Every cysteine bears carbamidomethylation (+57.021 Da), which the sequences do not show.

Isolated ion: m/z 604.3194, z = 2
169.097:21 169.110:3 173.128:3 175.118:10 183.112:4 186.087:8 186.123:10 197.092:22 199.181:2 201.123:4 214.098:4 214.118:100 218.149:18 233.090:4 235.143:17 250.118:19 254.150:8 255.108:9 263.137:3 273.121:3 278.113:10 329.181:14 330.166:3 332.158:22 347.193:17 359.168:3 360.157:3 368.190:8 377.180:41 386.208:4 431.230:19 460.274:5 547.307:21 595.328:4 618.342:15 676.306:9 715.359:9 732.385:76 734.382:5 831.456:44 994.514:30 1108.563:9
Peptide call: VNYVNASIEAK
Match probability: 0.99
Other possibilities: nothing close
Modifications: none
Chemical formula: C53H86N14O18
Cleavages seen: 9 of 10
Observed mass: 1206.624 Da
Residues whose order the peaks leave open: A10-K11
Peak annotations:
186.087  NA internal
186.123  a2+
197.092  b2-NH3+
201.123  y2-NH3+
214.118  b2+
218.149  y2+
235.143  YV-CO internal
250.118  NY-CO internal
255.108  NAS-H2O internal
263.137  YV internal
273.121  NAS internal
278.113  NY internal
329.181  y3-H2O+
330.166  y3-NH3+
347.193  y3+
359.168  b3-H2O+
360.157  b3-NH3+
377.180  b3+
460.274  y4+
547.307  y5+
618.342  y6+
715.359  y7-NH3+
732.385  y7+
831.456  y8+
994.514  y9+
1108.563  y10+

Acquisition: Experimental condition: organism: Trichodesmium; material: colonies of mixed morphology; setting: open ocean surface, subtropical Atlantic; extract: SDS protein extract, tryptic digest. Enzymatic digestion was performed using trypsin. Instrument | Q Exactive HF.